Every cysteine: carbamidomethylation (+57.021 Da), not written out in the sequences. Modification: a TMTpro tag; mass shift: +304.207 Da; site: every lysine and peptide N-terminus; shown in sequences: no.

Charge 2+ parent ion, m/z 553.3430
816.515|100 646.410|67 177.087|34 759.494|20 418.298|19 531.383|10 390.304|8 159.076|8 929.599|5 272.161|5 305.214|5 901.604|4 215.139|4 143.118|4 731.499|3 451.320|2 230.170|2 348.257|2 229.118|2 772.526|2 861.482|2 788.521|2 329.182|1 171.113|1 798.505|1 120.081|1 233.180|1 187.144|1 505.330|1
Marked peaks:
mz,ion
177.087,y(2) +TG
418.298,b(1) +I
531.383,b(2) +L
646.410,b(3) +D
759.494,b(4) +L
816.515,b(5) +G
929.599,b(6) +I
159.076,y(2)-H2O
272.161,y(3)-H2O
329.182,y(4)-H2O
798.505,b(5)-H2O
390.304,a(1)
731.499,a(4)
788.521,a(5)
901.604,a(6)
143.118,int(LG-CO)
171.113,int(LG)
187.144,int(IT-CO)
215.139,int(IT)
229.118,int(LD)
305.214,cleaved tag
Candidate peptides:
1) ILDLGITG (confidence 99%)
Mods: only the fixed ones | Calculated monoisotopic mass: 1104.6715 Da | Intensity explained: 96% | Taxon: Rattus norvegicus | Neutral mass: 1104.671 Da

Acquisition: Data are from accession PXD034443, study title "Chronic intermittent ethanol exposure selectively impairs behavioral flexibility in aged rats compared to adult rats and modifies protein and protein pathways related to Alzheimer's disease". The specimen is from Rattus norvegicus. Sample conditions: material: hippocampus; time: aged (70 weeks old at start); tmt mix: ethanol gavage and water gavage rats; fraction: 10. Proteolysis: trypsin. Acquisition instrument: Q Exactive HF.